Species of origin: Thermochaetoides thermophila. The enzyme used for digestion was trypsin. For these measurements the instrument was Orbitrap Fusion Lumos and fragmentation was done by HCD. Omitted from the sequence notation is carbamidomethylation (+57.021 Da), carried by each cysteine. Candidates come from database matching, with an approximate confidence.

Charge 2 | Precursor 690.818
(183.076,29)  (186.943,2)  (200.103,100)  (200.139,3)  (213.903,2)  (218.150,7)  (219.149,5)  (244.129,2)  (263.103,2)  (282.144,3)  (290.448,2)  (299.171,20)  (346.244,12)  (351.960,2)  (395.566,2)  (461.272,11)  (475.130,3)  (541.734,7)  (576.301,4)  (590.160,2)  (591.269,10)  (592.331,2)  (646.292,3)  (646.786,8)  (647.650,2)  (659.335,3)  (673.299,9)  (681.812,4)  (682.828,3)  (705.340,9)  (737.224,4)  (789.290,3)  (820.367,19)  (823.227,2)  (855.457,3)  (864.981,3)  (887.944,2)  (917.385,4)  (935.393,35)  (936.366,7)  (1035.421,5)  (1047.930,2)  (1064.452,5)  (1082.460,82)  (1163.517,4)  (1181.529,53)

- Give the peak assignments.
  y2: 218.150
y3: 346.244
y4: 461.272
y5: 576.301
y6: 705.340
y7: 820.367
y8: 935.393
y9: 1082.460
y9 2+: 541.734
y10: 1181.529
y10 2+: 591.269
b2: 200.103
b3: 299.171
y2-H2O: 200.139
y8-H2O: 917.385
y9-H2O: 1064.452
y10-H2O: 1163.517
y11-H2O 2+: 646.292
y11-NH3 2+: 646.786
b2-NH3: 183.076
b3-NH3: 282.144
prec-H2O 2+: 681.812
internal DK: 244.129
internal FD: 263.103
internal DDED: 475.130

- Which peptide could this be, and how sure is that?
  AQVFDDEDDKAK
Confidence: 99%